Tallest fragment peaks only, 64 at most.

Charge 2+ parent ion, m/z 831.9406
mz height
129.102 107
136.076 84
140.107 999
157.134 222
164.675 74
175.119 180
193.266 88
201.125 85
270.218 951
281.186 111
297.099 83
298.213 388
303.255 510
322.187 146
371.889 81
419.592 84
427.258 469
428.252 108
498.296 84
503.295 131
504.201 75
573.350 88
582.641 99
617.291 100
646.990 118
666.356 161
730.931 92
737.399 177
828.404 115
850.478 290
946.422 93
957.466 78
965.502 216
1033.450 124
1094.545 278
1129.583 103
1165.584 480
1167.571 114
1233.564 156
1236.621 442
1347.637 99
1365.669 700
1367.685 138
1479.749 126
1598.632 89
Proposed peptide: K(prop)LEAAEDIAYQLSR, 90%
Formula: C73H119N19O25
Error: +2.5 ppm
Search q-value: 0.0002
Protein match: Prohibitin 1 (PHB1, P35232)
Protein's organism: Homo sapiens
Fragment matches:
ion	m/z
y_1	175.119
y_4	503.295
y_5	666.356
y_6	737.399
y_7	850.478
y_8	965.502
y_9	1094.545
y_10	1165.584
y_11	1236.621
y_12	1365.669
b_2	298.213
b_3	427.258
b_4	498.296
y_12-H2O	1347.637
b_2-NH3	281.186
a_1	157.134
a_2	270.218
internal LS	201.125
immonium Y	136.076

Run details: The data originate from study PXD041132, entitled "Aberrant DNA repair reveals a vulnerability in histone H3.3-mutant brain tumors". In terms of species, the sample is from Homo sapiens. Sample conditions: run type: blank. Proteins were proteolysed with trypsin. The peptide ions were fragmented by HCD; the mass spectrometer was Q Exactive HF.